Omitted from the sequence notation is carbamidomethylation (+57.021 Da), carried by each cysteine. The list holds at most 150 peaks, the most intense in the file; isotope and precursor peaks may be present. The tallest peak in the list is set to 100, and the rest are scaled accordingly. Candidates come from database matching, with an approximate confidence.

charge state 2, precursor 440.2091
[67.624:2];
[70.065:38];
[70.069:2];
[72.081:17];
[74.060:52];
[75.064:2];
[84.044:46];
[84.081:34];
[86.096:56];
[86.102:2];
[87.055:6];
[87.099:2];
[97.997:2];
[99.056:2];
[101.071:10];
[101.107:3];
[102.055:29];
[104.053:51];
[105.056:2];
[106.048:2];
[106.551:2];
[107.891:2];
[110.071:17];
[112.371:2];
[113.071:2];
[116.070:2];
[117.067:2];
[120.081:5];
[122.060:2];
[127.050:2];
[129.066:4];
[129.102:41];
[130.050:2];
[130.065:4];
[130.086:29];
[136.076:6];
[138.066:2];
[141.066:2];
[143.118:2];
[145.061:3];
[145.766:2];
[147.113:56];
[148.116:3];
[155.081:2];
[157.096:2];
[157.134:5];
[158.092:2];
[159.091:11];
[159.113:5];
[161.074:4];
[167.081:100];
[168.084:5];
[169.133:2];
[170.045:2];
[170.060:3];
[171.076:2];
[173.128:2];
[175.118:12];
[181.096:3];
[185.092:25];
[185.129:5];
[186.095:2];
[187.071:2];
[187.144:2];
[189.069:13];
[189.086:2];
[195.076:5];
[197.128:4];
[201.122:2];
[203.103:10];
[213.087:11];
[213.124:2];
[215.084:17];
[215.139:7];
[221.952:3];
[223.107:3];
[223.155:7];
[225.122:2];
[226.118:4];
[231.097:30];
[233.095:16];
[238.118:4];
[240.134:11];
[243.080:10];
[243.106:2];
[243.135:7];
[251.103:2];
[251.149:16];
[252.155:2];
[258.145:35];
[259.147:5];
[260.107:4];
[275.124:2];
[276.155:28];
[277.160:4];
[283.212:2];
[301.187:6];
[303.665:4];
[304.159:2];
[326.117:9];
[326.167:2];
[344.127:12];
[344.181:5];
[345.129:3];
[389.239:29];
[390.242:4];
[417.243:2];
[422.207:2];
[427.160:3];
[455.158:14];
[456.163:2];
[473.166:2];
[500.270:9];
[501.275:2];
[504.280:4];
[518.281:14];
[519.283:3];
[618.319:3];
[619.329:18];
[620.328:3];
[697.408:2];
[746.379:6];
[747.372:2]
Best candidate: EMTEIEK (99%)
Chemical formula: C36H62N8O15S
Theoretical neutral mass: 878.4055 Da
Mass error: -2.1 ppm
Explained intensity: 51%
Protein's organism: Homo sapiens
Measured neutral mass: 878.404 Da
Order taken from the database: E1-M2
Peak annotations: 74.060 immonium T, 75.064 immonium T isotope, 84.044 immonium E-H2O, 84.081 immonium K-NH3, 86.096 immonium L/I, 87.099 immonium L/I isotope, 101.107 immonium K, 102.055 a1, 104.053 immonium M, 105.056 immonium M isotope, 129.102 y1-H2O, 130.086 y1-NH3, 147.113 y1, 148.116 y1 isotope, 233.095 a2, 243.080 b2-H2O, 258.145 y2-H2O, 259.147 y2-H2O isotope, 276.155 y2, 277.160 y2 isotope, 344.127 b3-H2O, 344.181 internal TEI, 345.129 b3-H2O isotope, 389.239 y3, 390.242 y3 isotope, 473.166 b4-H2O, 500.270 y4-H2O, 501.275 y4-H2O isotope, 518.281 y4, 519.283 y4 isotope, 619.329 y5, 620.328 y5 isotope

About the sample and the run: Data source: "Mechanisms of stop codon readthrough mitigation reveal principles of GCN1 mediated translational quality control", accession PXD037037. The study covers Caenorhabditis elegans and Homo sapiens. The protease here was trypsin. Fragmentation by HCD; spectra measured on Q Exactive HF.